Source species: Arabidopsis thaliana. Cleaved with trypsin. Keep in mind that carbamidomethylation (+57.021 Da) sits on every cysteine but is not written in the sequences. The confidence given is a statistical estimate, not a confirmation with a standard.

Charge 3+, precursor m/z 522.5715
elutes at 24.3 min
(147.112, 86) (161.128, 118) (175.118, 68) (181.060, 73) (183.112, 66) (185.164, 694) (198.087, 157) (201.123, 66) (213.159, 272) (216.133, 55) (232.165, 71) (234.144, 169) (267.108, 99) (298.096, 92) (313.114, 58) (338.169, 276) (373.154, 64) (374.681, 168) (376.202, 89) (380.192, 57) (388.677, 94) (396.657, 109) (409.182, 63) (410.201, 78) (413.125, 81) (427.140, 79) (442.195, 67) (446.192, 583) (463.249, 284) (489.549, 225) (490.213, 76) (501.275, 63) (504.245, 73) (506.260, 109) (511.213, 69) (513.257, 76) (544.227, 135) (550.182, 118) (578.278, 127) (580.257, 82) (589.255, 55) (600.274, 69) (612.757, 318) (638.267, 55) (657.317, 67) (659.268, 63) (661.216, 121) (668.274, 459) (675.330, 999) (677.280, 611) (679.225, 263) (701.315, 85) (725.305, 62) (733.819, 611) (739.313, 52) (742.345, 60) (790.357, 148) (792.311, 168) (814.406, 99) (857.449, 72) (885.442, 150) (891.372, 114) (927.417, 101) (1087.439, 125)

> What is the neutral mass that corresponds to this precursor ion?
1564.693 Da = 3 × (m/z − 1.00728).

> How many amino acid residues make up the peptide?
A total of 13 residues.

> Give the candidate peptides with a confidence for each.
VLEHCHDPDTQSK
Probability correct: 0.99
Could also be: none

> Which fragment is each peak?
147.112 y1, 185.164 a2, 213.159 b2, 216.133 y2-H2O, 234.144 y2, 267.108 int. EH, 298.096 int. HC, 338.169 y6++, 380.192 int. LEH, 388.677 b6++, 413.125 int. CHD, 427.140 int. EHC, 442.195 int. PDTQ, 446.192 b7++, 463.249 y4, 489.549 y12+++, 544.227 y9++, 550.182 int. HCHD, 578.278 y5, 612.757 y10++, 657.317 y6-H2O, 668.274 y11-H2O++, 675.330 y6, 677.280 y11++, 725.305 y12-NH3++, 733.819 y12++, 790.357 y7, 891.372 b7, 927.417 y8, 1087.439 y9